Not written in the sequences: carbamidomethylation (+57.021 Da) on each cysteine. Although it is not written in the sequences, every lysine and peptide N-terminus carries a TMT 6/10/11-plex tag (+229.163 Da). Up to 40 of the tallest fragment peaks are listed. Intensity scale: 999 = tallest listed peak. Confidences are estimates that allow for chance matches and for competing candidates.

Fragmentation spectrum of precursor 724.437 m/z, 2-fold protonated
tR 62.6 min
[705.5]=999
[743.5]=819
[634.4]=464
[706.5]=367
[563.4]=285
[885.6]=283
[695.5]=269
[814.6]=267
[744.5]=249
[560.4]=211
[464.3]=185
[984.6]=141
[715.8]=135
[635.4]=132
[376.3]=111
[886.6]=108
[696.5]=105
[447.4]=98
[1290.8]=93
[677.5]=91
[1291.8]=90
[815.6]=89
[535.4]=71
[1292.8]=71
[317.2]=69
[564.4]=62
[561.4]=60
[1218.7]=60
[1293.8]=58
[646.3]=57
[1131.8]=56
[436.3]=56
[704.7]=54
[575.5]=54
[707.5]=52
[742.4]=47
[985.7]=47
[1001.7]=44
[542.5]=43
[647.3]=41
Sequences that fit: {"SFVAAPAQAK": "near certain, 99%"}
Modifications: only the fixed ones | Elemental formula: C61[13C]8H112N14[15N]2O17 | Intensity explained: 80% | Bond coverage: 8 of 9 | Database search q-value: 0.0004 | Order not shown by the fragments: P6-A7
Assignments: [(376.3, "y1"), (447.4, "y2"), (575.5, "y3"), (743.5, "y5"), (814.6, "y6"), (885.6, "y7"), (984.6, "y8"), (1131.8, "y9"), (317.2, "b1"), (464.3, "b2"), (563.4, "b3"), (634.4, "b4"), (705.5, "b5"), (1001.7, "b8"), (436.3, "a2"), (535.4, "a3"), (677.5, "a5"), (715.8, "precursor-H2O++"), (564.4, "b3 isotope"), (635.4, "b4 isotope"), (706.5, "b5 isotope"), (744.5, "y5 isotope"), (815.6, "y6 isotope"), (886.6, "y7 isotope"), (985.7, "y8 isotope")]

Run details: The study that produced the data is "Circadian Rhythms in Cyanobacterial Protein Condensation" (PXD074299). Sample source (organism): Synechococcus elongatus PCC 7942 = FACHB-805. Recorded for this sample: strain: PCC 7942; time: dusk; extract: soluble supernatant fraction. The digest was prepared with trypsin. Acquisition details: instrument Orbitrap Fusion Lumos, fragmentation CID. Low-resolution MS/MS; allow 0.5 m/z on fragment masses.